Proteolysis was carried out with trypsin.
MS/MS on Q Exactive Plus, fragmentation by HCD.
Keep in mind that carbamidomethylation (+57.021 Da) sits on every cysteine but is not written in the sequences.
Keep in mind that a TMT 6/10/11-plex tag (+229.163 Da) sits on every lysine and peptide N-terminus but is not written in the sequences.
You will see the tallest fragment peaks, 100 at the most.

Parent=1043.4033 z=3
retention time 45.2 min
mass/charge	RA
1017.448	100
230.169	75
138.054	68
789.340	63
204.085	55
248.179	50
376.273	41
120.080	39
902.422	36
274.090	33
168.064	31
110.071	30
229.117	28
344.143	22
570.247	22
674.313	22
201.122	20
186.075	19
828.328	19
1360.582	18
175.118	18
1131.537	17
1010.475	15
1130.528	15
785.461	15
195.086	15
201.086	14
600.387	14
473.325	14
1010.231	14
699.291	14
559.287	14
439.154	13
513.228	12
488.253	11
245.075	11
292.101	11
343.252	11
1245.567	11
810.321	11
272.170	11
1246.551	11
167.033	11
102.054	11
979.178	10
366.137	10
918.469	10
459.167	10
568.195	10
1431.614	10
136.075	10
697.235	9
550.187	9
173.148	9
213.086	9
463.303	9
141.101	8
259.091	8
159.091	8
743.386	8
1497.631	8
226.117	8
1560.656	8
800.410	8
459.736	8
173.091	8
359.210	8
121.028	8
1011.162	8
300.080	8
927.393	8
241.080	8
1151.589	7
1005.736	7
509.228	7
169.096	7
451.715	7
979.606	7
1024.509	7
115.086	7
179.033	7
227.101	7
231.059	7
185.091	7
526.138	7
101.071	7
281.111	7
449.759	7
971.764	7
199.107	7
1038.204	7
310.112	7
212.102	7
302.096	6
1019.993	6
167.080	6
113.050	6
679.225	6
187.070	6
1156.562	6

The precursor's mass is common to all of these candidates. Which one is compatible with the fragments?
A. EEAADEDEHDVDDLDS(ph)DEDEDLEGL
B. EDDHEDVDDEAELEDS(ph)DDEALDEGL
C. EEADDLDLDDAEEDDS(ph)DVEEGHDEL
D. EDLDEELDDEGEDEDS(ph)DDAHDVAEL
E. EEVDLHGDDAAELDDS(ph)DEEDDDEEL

C, peptide EEADDLDLDDAEEDDS(ph)DVEEGHDEL. The matched b and y ions number 3 for A, 1 for B, 17 for C, 1 for D and 2 for E.

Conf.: confident
Assignments: 102.054 -> Imm-E, 110.071 -> Imm-H, 230.169 -> whole tag, 302.096 -> internal ADD, 310.112 -> internal GHD, 344.143 -> internal DDL, 359.210 -> b1+, 439.154 -> internal EGHD, 459.167 -> internal DDLD, 488.253 -> b2+, 513.228 -> y4+, 559.287 -> b3+, 570.247 -> y5+, 674.313 -> b4+, 699.291 -> y6+, 789.340 -> b5+, 810.321 -> y7-H2O+, 828.328 -> y7+, 902.422 -> b6+, 927.393 -> y8+, 1017.448 -> b7+, 1130.528 -> b8+, 1131.537 -> b8+ isotope, 1245.567 -> b9+, 1360.582 -> b10+, 1431.614 -> b11+, 1560.656 -> b12+